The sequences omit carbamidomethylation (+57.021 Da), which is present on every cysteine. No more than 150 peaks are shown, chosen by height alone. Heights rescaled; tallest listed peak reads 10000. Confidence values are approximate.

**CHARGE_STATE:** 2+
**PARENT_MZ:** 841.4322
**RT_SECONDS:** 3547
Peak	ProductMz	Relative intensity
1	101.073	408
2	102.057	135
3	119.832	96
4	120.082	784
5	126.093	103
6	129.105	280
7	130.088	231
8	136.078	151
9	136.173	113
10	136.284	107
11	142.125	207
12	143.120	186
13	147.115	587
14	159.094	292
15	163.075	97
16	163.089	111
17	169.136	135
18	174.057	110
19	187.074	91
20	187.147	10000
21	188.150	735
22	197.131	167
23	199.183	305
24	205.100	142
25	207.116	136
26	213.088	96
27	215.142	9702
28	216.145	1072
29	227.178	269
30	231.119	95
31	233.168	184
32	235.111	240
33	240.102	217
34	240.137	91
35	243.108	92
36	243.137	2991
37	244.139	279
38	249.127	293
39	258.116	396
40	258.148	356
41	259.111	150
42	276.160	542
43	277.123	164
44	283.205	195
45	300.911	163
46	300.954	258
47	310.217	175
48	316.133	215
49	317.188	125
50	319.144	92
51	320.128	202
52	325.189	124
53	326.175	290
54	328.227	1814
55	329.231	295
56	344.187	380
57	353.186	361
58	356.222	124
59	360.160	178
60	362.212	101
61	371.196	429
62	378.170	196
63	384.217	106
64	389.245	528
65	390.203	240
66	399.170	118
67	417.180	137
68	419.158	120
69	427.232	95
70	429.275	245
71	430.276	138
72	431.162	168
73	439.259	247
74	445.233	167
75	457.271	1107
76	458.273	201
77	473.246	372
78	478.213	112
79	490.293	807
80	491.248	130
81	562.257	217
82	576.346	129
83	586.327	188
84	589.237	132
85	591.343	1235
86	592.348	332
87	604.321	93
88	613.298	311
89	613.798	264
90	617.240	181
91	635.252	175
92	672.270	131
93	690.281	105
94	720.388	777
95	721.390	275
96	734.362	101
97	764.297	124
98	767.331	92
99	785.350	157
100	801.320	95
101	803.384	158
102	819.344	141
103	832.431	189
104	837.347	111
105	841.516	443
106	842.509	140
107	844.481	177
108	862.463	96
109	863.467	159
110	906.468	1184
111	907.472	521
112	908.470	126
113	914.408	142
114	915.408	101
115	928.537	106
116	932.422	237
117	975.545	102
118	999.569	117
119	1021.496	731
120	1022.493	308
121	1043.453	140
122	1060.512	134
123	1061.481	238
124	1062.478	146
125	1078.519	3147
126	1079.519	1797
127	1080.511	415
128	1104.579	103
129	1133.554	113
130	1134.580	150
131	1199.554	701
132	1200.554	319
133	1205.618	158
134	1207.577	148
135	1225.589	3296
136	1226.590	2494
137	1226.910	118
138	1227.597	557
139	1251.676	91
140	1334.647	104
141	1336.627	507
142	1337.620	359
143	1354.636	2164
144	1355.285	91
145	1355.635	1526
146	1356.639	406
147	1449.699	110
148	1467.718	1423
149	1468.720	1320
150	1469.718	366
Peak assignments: y1 +K 147.115 | y2 +E 276.160 | y3 +L 389.245 | y4 +T 490.293 | y5 +T 591.343 | y6 +E 720.388 | y7 +W 906.468 | y8 +D 1021.496 | y9 +G 1078.519 | y10 +F 1225.589 | y10(2+) 613.298 | y11 +E 1354.636 | y12 +I 1467.718 | y12(2+) 734.362 | b2 +TI 215.142 | b3 +I 328.227 | b4 +E 457.271 | y1-H2O 129.105 | y1-NH3 130.088 | y2-H2O 258.148 | y9-H2O 1060.512 | y10-H2O 1207.577 | y11-H2O 1336.627 | y12-H2O 1449.699 | b2-H2O 197.131 | b3-H2O 310.217 | b4-H2O 439.259 | b5-H2O 586.327 | a2 187.147 | a4 429.275 | prec-H2O(2+) 832.431 | int. II-CO 199.183 | int. FG 205.100 | int. II 227.178 | int. IE 243.137 | int. EF-CO 249.127 | int. EF-H2O 259.111 | int. EF 277.123 | int. WE 316.133 | int. FGD 320.128 | int. TLE-H2O 326.175 | int. TLE 344.187 | int. IIE 356.222 | int. WET-H2O 399.170 | int. WET 417.180 | int. DWE 431.162 | int. ETTL 445.233 | immonium E 102.057 | immonium F 120.082 | immonium W 159.094 | a2+i 188.150 | b2+i 216.145 | int. IE+i 244.139 | b3+i 329.231 | a4+i 430.276 | b4+i 458.273 | y5+i 592.348 | y10(2+)+i 613.798 | y6+i 721.390 | y7+i 907.472 | y7+2i 908.470 | y8+i 1022.493 | y9+i 1079.519 | y10+i 1226.590 | y10+2i 1227.597 | y11-H2O+i 1337.620 | y11+i 1355.635 | y11+2i 1356.639 | y12+i 1468.720 | y12+2i 1469.718
Match: TIIEFGDWETTLEK
Est. probability: 99%
Mods: none
Molecular formula: C77H116N16O26
Error: +15.0 ppm
Share of listed intensity explained: 82%
Bond coverage: 12 of 13

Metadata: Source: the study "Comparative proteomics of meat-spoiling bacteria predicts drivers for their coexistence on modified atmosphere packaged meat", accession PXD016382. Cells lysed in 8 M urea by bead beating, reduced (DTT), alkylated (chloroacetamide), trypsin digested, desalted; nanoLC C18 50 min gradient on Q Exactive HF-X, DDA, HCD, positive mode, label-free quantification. The sample: material: bacterial cells; medium: meat simulation medium; time: exponential growth phase. The protease here was trypsin. Peptides were fragmented with HCD and the spectra were recorded on Q Exactive HF-X.